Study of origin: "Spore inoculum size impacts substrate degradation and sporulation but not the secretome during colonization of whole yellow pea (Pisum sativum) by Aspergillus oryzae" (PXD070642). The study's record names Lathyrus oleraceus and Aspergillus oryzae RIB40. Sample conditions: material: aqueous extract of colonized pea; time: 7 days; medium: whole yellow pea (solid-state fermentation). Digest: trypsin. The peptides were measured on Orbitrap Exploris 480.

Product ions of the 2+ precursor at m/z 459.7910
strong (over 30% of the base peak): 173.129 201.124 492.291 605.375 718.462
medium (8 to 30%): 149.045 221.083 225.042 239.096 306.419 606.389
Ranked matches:
* SIILGIFR, 0.85
Modifications: none
Chemical formula: C44H75N11O10
Error: -2.6 ppm
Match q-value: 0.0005
Identified fragments:
y4	492.291
y5	605.375
y6	718.462
b2	201.124
a2	173.129